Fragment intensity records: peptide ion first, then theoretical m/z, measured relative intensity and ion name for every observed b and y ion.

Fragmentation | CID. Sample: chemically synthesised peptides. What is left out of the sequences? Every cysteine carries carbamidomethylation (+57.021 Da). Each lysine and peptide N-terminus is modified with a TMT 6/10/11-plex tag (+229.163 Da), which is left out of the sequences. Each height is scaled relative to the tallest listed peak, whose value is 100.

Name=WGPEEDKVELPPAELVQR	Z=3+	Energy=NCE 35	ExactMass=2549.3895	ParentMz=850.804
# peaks
402.246 1 y3
416.250 9 b1
455.261 3 y8++
473.271 5 b2
515.330 13 y4
644.373 3 y5
650.851 16 b7++
699.366 11 b4
700.385 17 b8++
715.410 3 y6
764.906 80 b9++
804.488 100 y12++
812.462 13 y7
821.448 70 b10++
828.409 9 b5
862.001 3 y13++
869.974 3 b11++
909.515 57 y8
918.501 2 b12++
926.523 9 y14++
943.436 44 b6
954.019 4 b13++
991.044 1 y15++
1018.541 20 b14++
1022.599 21 y9
1039.570 14 y16++
1068.081 33 y17++
1075.083 9 b15++
1124.617 8 b16++
1151.642 11 y10
1188.646 9 b17++
1250.710 3 y11
1528.805 2 b9
1641.889 4 b10

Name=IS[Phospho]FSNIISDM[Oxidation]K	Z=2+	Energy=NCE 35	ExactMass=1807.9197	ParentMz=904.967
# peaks
343.254 26 b1
376.276 14 y1
510.253 10 b2
523.311 100 y2
638.338 10 y3
657.321 7 b3
725.370 48 y4
733.844 90 y10++
744.353 7 b4
838.454 51 y5
858.396 29 b5
951.538 20 y6
971.480 27 b6
1065.581 25 y7
1084.564 36 b7
1152.613 37 y8
1171.596 5 b8
1286.623 71 b9
1299.682 52 y9
1433.658 4 b10
1466.680 8 y10

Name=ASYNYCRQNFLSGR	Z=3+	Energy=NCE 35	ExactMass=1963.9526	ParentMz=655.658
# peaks
301.207 21 b1
319.172 14 y3
388.239 14 b2
411.217 7 y7++
432.257 21 y4
489.267 14 y8++
551.303 29 b3
569.283 29 y9++
572.774 50 b7++
579.325 29 y5
636.803 64 b8++
665.346 50 b4
693.368 50 y6
707.836 21 y11++
767.359 86 b10++
789.368 29 y12++
821.426 50 y7
823.901 79 b11++
828.409 43 b5
832.884 29 y13++
867.417 71 b12++
895.928 100 b13++
988.440 14 b6
1137.558 7 y9

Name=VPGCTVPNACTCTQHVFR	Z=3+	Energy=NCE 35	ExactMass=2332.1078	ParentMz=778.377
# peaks
322.187 4 y2
329.239 7 b1
421.256 3 y3
483.313 4 b3
524.753 2 y8++
558.315 8 y4
604.769 2 y9++
640.287 6 y10++
643.344 3 b4
686.373 3 y5
697.309 2 y11++
744.391 16 b5
745.835 100 y12++
787.421 4 y6
795.369 1 y13++
843.460 51 b6
845.893 3 y14++
947.452 6 y7
956.937 6 b15++
1002.945 19 y17++
1006.471 9 b16++
1048.499 8 y8
1054.555 2 b8
1080.005 7 b17++
1125.592 3 b9
1208.530 6 y9
1279.567 3 y10
1393.610 1 y11
1490.663 13 y12

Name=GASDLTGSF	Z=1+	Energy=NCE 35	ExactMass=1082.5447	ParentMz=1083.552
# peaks
358.229 4 b2
445.261 7 b3
560.288 100 b4
673.372 34 b5
774.419 38 b6
831.441 26 b7
918.473 48 b8

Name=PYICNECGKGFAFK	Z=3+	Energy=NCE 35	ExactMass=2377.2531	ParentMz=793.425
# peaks
376.276 64 y1
490.286 39 b2
523.344 36 y2
578.368 14 y6++
594.381 36 y3
603.370 39 b3
606.879 29 y7++
686.894 100 y8++
741.450 86 y4
751.416 36 y9++
763.401 75 b4
798.471 29 y5
808.437 21 y10++
819.413 29 b10++
877.444 11 b5
888.452 57 y11++
892.947 43 b11++
928.465 25 b12++
944.994 57 y12++
1002.000 18 b13++
1006.487 32 b6
1026.526 36 y13++
1155.729 4 y6
1166.517 11 b7
1212.750 14 y7
1223.539 7 b8
1372.781 7 y8